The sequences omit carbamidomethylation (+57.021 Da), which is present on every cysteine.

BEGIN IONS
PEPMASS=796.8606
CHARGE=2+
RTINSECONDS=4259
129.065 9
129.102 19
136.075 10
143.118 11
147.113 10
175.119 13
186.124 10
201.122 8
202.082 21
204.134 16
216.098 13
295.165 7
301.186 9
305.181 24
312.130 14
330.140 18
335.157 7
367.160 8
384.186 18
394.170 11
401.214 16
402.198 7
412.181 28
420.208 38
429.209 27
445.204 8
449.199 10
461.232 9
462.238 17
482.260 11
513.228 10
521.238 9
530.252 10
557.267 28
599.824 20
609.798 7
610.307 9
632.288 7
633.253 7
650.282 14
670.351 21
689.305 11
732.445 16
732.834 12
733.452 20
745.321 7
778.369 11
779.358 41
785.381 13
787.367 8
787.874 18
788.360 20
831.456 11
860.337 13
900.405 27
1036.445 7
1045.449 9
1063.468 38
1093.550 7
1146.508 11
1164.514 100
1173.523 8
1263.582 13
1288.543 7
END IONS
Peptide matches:
#1 GASNVTYDDIHN[Deamidated]TGK (confidence 99%)
Modifications: deamidation on N12; Molecular formula: C66H101N19O27; Monoisotopic mass: 1591.7114 Da; Precursor error: -3.0 ppm; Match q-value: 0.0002; Neutral mass: 1591.707 Da; Residues whose order the peaks leave open: G1-A2
Identified fragments: 129.07 [b2]; 129.10 [y1-H2O]; 136.08 [imm. Y]; 147.11 [y1]; 186.12 [y2-H2O]; 201.12 [int VT]; 202.08 [int SN]; 204.13 [y2]; 216.10 [b3]; 305.18 [y3]; 312.13 [b4-H2O]; 330.14 [b4]; 384.19 [y7-H2O++]; 401.21 [a5]; 402.20 [y4-H2O]; 412.18 [b5-NH3]; 420.21 [y4]; 429.21 [b5]; 513.23 [b6-NH3]; 530.25 [b6]; 557.27 [y5]; 670.35 [y6]; 732.83 [y13++]; 785.38 [y7]; 900.41 [y8]; 1045.45 [y9-H2O]; 1063.47 [y9]; 1146.51 [y10-H2O]; 1164.51 [y10]; 1173.52 [b11]; 1263.58 [y11]; 1288.54 [b12]

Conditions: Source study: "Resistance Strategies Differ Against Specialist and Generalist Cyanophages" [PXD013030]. Sample details: organism: Synechococcus; treatment: cyanophage infection. Protease: trypsin. Mass spectrometer Q Exactive, fragmentation HCD.